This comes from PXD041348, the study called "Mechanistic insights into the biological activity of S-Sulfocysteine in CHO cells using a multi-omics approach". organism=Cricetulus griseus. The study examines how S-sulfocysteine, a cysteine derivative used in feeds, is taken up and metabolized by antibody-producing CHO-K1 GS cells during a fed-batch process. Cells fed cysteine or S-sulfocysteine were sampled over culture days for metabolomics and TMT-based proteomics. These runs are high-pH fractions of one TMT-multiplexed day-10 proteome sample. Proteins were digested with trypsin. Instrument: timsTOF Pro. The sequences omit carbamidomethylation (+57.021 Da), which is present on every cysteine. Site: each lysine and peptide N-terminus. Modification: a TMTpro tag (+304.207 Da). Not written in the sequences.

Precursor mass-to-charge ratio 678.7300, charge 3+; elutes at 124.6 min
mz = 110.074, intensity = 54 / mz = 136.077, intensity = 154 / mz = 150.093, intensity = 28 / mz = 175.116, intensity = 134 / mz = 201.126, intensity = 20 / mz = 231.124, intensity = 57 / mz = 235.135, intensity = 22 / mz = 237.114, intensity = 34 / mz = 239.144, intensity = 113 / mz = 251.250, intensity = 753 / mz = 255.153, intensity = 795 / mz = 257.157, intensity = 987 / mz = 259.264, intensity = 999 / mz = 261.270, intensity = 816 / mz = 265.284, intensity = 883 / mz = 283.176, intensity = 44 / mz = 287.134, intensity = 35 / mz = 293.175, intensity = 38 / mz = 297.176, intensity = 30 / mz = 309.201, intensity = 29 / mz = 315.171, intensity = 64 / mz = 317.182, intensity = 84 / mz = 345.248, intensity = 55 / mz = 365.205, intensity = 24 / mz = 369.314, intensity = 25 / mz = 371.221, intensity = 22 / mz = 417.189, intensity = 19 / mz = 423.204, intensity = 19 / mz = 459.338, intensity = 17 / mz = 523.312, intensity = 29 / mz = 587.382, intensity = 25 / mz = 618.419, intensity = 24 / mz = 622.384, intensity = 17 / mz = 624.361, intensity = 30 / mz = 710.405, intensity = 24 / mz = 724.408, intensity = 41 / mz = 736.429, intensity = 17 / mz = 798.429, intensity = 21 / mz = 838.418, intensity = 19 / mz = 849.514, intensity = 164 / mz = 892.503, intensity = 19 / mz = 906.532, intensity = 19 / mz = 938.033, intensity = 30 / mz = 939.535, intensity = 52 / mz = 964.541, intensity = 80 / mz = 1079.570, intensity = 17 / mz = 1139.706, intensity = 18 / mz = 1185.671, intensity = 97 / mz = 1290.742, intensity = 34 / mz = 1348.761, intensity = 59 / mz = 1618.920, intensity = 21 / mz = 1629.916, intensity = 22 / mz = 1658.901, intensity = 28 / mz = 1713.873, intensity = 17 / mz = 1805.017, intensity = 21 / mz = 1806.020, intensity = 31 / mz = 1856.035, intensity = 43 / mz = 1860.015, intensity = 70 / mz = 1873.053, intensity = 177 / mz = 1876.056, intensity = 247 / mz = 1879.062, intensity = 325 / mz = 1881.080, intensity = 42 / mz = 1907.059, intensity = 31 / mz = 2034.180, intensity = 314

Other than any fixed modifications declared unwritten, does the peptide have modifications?
None to report.

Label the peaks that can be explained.
ion	m/z
y1+ +R	175.12
y5+	587.38
y7+ +YV	849.51
y8+ +D	964.54
y9+ +D	1079.57
b2+ +AF	523.31
b5+ +KDD	1185.67
b6+ +Y	1348.76
b7++ +V	724.41
y2-NH3+	257.16
b9-H2O+	1629.92
p+	2034.18
Y immonium	136.08

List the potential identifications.
AFKDDYVISLVR (prob. 0.99)

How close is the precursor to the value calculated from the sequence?
The calculated m/z comes out at 678.7342, for an error of -6.1 ppm.

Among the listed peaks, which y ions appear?
y1, y5, y7, y8 and y9.

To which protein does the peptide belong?
Large ribosomal subunit protein mL39 (Mrpl39, A0A9J7K8K4), residues 178 to 189; the same sequence is also encoded elsewhere (other genes: 2).